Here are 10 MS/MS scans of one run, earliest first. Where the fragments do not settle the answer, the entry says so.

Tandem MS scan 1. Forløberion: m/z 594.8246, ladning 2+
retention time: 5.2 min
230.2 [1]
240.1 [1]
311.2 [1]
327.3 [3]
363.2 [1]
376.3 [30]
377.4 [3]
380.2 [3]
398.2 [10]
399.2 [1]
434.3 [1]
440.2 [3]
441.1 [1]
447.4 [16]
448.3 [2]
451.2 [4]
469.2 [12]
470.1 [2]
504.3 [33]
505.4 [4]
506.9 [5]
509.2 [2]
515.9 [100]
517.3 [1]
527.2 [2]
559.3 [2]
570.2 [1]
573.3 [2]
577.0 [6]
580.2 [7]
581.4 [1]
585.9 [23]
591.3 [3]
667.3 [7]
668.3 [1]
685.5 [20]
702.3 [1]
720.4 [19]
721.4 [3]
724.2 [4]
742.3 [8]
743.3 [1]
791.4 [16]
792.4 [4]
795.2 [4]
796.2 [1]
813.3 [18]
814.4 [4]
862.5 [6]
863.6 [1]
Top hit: unidentified
Neutral mass: 1187.635 Da

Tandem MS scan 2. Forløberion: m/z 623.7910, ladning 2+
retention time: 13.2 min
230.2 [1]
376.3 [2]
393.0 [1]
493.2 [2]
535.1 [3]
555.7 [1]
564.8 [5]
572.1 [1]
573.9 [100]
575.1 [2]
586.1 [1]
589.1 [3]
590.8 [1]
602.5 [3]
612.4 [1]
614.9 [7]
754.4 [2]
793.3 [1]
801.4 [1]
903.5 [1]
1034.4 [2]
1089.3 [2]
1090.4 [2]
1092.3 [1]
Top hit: not identified
Neutral mass: 1245.567 Da

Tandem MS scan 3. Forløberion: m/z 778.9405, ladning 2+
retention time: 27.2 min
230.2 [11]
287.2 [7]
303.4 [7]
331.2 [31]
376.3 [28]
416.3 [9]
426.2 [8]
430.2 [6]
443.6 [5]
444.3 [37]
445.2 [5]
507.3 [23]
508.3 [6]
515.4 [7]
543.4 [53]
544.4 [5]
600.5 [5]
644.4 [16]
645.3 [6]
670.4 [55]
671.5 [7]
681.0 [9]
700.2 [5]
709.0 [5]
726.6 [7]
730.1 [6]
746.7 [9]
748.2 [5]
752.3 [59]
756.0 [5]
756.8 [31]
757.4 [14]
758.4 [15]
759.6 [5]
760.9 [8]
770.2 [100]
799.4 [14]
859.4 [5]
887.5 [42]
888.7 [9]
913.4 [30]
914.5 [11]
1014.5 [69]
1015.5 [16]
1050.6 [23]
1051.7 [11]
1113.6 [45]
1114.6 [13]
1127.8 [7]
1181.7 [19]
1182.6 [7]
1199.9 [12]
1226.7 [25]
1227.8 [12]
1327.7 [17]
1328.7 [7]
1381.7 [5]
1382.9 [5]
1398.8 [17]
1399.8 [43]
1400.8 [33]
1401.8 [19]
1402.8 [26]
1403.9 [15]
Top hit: (+229.16)-TIVTNEYMK(+229.16)
Confidence: 0.90
Alternative assignments: (+229.16)-TVITNEYMK(+229.16), probability 0.10
More than one peptide fits the precursor and some of the fragments.
Formula: C64[13C]8H119N13[15N]2O20S; Mass error: -1.4 ppm; Intensity explained: 65%; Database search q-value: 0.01; Source protein: Phosphatidylinositol transfer protein beta isoform (PITPNB, P48739); Residues: 96-104; Neutral mass: 1555.866 Da; Residues whose order the peaks leave open: none
Matched peaks under the best match:
y1+ 376.3
y2+ 507.3
y3+ 670.4
y4+ 799.4
y5+ 913.4
y6+ 1014.5
y7+ 1113.6
y8+ 1226.7
b1+ 331.2
b2+ 444.3
b3+ 543.4
b4+ 644.4
b5+ 758.4
b6+ 887.5
b7+ 1050.6
b8+ 1181.7
b2-H2O+ 426.2
a1+ 303.4
a2+ 416.3
a3+ 515.4
a6+ 859.4
parent-H2O++ 770.2
b2+ isotope 445.2
y2+ isotope 508.3
b3+ isotope 544.4
b4+ isotope 645.3
y3+ isotope 671.5
y5+ isotope 914.5
y6+ isotope 1015.5
b7+ isotope 1051.7
y7+ isotope 1114.6
b8+ isotope 1182.6
y8+ isotope 1227.8

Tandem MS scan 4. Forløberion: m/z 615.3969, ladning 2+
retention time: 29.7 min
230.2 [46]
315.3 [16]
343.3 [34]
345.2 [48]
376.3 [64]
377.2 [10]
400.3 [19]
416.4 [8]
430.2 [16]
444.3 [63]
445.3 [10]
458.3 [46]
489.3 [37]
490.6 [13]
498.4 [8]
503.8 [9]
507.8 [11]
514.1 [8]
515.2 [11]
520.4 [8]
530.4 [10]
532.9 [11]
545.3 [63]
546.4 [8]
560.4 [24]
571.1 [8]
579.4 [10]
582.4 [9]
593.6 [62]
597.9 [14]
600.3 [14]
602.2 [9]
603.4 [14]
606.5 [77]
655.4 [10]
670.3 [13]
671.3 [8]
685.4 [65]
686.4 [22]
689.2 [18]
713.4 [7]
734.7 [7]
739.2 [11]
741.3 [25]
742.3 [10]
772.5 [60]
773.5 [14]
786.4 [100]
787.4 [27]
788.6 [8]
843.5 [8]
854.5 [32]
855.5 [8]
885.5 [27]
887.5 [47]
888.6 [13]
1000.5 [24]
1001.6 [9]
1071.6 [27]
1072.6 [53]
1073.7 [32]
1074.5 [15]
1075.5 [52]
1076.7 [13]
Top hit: (+229.16)-LTPEALK(+229.16)
Confidence: 0.80
Alternative assignments: (+229.16)-TIPEAIK(+229.16), probability 0.05
More than one peptide fits the precursor and some of the fragments.
Neutral mass: 1228.779 Da
Matched peaks under the best match:
y1+ 376.3
y2+ 489.3
y3+ 560.4
y4++ 345.2
y5+ 786.4
y6+ 887.5
b1+ 343.3
b2+ 444.3
b4+ 670.3
b5+ 741.3
b6+ 854.5
a1+ 315.3
a2+ 416.4
a5+ 713.4
parent-H2O++ 606.5
y1+ isotope 377.2
b2+ isotope 445.3
b5+ isotope 742.3
y5+ isotope 787.4
b6+ isotope 855.5
y6+ isotope 888.6

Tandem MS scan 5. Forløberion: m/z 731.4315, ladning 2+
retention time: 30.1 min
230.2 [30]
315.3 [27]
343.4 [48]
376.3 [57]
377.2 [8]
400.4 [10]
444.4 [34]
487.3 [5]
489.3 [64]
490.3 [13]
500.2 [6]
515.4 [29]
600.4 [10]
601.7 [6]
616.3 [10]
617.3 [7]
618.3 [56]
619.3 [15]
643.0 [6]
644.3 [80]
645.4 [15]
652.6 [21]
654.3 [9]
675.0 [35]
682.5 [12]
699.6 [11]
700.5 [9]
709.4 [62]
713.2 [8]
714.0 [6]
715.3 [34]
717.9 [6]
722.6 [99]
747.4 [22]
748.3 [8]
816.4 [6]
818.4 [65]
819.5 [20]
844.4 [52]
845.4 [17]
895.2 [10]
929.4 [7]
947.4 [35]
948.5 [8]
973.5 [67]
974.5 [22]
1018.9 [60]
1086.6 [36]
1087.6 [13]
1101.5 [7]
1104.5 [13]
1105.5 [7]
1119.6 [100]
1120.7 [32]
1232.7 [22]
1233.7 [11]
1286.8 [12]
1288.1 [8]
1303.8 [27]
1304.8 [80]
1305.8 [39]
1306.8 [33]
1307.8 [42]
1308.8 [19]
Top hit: no reliable match
Neutral mass: 1460.848 Da

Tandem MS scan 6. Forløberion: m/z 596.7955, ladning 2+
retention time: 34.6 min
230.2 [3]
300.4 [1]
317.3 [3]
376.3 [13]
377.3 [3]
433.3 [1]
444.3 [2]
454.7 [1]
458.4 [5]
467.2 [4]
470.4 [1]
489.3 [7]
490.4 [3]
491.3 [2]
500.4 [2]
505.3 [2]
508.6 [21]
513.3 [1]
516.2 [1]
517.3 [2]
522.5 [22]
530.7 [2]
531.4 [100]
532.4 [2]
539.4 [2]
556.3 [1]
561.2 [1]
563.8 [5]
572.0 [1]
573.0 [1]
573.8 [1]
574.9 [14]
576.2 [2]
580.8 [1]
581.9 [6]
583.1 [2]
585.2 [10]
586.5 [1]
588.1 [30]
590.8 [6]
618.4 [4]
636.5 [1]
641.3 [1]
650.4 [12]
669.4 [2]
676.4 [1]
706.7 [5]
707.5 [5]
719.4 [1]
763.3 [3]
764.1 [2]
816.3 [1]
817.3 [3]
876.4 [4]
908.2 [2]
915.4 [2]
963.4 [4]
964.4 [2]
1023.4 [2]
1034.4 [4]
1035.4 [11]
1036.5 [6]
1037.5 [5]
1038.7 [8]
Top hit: none found
Neutral mass: 1191.576 Da

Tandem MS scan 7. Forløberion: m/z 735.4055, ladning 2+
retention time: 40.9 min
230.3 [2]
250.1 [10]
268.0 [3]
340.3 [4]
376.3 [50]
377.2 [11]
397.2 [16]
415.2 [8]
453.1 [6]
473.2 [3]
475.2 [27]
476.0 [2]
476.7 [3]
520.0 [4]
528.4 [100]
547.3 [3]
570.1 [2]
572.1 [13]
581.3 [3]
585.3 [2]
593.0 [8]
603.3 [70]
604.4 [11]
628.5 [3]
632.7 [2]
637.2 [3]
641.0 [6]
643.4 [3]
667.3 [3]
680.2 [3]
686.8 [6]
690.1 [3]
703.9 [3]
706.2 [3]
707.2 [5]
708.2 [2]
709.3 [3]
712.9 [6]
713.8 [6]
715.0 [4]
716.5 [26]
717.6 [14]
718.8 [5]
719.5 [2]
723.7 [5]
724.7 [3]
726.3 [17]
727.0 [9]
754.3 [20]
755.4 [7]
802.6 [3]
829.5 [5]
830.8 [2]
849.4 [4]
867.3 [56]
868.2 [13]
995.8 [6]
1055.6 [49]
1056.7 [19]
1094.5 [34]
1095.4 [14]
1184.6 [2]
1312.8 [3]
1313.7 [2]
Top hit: no confident match
Neutral mass: 1468.796 Da

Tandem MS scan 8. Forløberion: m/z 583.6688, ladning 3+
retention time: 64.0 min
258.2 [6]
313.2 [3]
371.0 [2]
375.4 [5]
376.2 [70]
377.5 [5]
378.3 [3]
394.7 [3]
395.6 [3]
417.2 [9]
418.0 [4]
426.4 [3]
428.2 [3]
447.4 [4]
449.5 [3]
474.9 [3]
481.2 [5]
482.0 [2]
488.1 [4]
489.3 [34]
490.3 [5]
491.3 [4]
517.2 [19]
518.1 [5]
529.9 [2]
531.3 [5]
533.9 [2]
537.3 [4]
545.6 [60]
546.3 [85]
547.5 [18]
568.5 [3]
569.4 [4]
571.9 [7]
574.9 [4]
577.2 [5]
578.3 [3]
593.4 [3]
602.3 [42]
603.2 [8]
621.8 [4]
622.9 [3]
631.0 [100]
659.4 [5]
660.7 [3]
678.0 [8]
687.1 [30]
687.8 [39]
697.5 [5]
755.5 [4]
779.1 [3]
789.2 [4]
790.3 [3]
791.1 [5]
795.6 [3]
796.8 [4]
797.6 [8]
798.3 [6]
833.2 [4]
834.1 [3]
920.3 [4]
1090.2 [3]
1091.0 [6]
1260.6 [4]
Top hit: (+229.16)-DGNFGLQELGLK(+229.16)
Confidence: 0.90
Formula: C73[13C]8H131N17[15N]2O23; Mass error: -1.6 ppm; Intensity explained: 64%; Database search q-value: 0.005; Source protein: Receptor tyrosine-protein kinase erbB-4 (ERBB4, Q15303); Residues: 126-137; Neutral mass: 1747.985 Da; Residues whose order the peaks leave open: D1-L6
Matched peaks:
y1+ 376.2
y2+ 489.3
y3+ 546.3
y4+ 659.4
y5++ 394.7
b6++ 417.2
b7++ 481.2
b8++ 545.6
b9++ 602.3
b10+ 1260.6
b10++ 631.0
b11++ 687.8
a3+ 488.1
y2+ isotope 490.3

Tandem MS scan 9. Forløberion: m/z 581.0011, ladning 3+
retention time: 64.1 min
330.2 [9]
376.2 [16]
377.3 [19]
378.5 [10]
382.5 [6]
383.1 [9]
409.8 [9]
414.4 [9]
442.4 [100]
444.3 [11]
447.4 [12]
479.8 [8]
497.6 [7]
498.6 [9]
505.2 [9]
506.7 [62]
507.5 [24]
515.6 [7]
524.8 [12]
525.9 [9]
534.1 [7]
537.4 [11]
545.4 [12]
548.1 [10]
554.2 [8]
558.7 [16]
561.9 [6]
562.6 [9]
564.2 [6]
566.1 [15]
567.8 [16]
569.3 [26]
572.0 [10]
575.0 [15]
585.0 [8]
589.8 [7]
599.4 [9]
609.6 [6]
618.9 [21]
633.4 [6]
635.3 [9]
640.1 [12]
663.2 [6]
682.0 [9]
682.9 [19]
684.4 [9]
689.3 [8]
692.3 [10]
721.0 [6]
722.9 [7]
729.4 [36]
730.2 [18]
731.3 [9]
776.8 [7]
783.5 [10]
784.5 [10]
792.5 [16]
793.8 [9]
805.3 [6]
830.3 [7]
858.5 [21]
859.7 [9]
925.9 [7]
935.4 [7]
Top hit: not identified
Neutral mass: 1739.981 Da

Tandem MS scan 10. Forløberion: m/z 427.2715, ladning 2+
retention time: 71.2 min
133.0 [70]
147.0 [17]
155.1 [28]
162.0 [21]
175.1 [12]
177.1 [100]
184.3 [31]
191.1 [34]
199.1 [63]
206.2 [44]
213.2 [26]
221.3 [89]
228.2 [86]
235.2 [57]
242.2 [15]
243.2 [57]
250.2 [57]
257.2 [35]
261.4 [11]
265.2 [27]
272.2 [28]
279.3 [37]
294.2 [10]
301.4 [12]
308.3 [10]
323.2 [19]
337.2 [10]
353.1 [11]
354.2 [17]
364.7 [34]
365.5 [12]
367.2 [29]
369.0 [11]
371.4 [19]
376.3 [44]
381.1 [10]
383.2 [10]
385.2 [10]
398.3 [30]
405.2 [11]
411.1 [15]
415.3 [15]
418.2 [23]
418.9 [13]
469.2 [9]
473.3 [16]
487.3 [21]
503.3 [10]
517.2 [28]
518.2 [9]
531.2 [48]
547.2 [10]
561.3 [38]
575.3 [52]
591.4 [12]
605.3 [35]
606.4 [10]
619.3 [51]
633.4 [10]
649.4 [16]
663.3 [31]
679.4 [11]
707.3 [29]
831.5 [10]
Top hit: unassigned
Neutral mass: 852.528 Da

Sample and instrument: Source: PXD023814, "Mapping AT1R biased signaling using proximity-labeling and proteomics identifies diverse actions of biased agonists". Sample origin: Homo sapiens. Experimental condition: material: cells (streptavidin-enriched proximity-labeled proteins); genotype: doxycycline-inducible AT1R-APEX overexpression; extract: biotin-streptavidin enrichment; method: TMT multiplexed labeling, Orbitrap. enzyme=trypsin. The data were collected using CID fragmentation. Fragment m/z values are accurate only to about 0.5.